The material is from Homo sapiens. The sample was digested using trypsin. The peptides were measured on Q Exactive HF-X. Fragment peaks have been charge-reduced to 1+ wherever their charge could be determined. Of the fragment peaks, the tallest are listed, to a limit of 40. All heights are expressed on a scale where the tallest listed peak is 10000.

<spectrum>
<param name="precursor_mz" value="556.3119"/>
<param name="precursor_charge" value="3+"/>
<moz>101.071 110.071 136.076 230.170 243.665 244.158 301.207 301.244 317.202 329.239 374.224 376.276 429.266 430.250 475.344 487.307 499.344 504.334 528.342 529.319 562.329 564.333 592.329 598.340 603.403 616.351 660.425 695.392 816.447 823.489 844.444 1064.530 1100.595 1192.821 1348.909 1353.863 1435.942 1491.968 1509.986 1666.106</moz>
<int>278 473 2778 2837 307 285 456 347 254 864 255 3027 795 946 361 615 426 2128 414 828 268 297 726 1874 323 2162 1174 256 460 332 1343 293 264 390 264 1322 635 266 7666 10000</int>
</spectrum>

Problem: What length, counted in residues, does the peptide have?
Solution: A total of 11 residues.

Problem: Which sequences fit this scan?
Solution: (tmt)-AEVSPMYGVQK(tmt) [0.99]

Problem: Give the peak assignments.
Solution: 101.07: Imm-Q | 136.08: Imm-Y | 230.17: intact tag | 244.16: y2-NH3^2 | 301.21: b1 | 376.28: y1 | 430.25: b2 | 487.31: y2-NH3 | 504.33: y2 | 529.32: b3 | 598.34: b4-H2O | 603.40: y3 | 616.35: b4 | 660.43: y4 | 695.39: b5-H2O | 816.45: a6 | 823.49: y5 | 844.44: b6 | 1064.53: b8

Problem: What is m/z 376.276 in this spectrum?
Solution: Ion y1 is the peak at m/z 376.276: the last residue (K), charge 1+.

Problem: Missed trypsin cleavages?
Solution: Missed sites: 0.

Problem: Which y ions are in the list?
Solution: y1, y2, y3, y4 and y5.